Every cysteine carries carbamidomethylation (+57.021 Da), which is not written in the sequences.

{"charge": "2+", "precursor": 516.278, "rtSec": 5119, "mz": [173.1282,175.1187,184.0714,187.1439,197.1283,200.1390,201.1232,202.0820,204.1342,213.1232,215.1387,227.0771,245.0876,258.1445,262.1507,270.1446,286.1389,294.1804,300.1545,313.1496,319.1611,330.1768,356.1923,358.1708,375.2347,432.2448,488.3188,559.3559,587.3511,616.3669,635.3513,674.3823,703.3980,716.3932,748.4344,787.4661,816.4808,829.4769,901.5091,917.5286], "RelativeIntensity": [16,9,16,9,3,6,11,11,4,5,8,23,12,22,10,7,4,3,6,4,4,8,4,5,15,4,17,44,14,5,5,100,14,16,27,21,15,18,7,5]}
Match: [+43.0058]-SNIDALLSR
Certainty: secure, 99%
Mods: carbamylation on the N-terminus
Chemical formula: C42H74N14O16
Monoisotopic mass: 1030.5407 Da
Explained intensity: 57%
Protein match: RNA-binding protein Raly (RALY, Q9UKM9)
Residues: 199-207
Observed mass: 1030.541 Da
Interpreted peaks: y6 at 674.3823, y5 at 559.3559, b2-H2O at 227.0771, y7 at 787.4661, y4 at 488.3188, LS-CO internal at 173.1282, y3 at 375.2347, b2 at 245.0876, LS internal at 201.1232, y2 at 262.1507, y1 at 175.1187, a3 at 330.1768, y8 at 901.5091, IDA internal at 300.1545, b3 at 358.1708

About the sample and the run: Source organism: Homo sapiens. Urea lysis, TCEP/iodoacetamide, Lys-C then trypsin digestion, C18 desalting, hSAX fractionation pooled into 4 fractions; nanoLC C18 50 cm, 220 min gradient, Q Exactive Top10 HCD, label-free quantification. Experimental condition: strain: NB4; material: cells; medium: RPMI-1640; method: label-free nanoLC-MS/MS, Q Exactive, Top10 HCD. The peptides result from digestion with trypsin. MS/MS fragmentation: HCD.